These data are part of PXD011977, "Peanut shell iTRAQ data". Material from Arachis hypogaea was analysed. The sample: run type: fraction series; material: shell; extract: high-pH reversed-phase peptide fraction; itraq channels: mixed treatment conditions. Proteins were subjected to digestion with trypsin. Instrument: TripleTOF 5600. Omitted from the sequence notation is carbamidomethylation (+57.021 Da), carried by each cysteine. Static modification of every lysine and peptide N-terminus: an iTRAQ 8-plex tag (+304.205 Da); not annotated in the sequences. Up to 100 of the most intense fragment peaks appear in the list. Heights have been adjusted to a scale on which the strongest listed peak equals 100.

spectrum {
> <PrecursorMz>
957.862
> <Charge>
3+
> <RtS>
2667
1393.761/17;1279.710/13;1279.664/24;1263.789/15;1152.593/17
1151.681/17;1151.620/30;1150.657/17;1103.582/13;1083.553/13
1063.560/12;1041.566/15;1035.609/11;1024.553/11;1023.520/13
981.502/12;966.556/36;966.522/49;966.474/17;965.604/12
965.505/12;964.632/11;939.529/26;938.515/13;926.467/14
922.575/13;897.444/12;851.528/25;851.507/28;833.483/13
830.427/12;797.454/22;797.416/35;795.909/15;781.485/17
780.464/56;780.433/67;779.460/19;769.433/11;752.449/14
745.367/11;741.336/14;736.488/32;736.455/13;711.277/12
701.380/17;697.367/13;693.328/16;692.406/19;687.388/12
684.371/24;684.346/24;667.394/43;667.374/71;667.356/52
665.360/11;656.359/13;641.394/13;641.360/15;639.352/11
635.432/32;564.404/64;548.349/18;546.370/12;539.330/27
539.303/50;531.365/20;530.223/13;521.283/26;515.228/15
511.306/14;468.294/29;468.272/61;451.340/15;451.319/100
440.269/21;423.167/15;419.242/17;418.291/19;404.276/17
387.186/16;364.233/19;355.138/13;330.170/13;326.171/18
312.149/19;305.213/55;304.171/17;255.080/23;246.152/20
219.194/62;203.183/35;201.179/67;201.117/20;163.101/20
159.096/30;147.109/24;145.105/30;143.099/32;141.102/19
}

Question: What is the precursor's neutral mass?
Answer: 2870.564 Da, from (m/z − 1.00728) × 3.

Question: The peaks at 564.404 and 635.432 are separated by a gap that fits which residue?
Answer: The gap comes to 71.028. The residue that fits is alanine (A), residue mass 71.037.

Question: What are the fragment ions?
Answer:
451.319 → y1
667.374 → b3
564.404 → y2
468.272 → b1
780.464 → b4
305.213 → tag ion
539.303 → b2
966.522 → b5
635.432 → y3
736.488 → y4
1151.620 → b7
851.507 → y5
1279.664 → b8
1150.657 → y8

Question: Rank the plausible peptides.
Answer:
1) YAQLWGQQNNTIDAIDTAIK [99%]

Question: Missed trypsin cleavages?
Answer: There are none.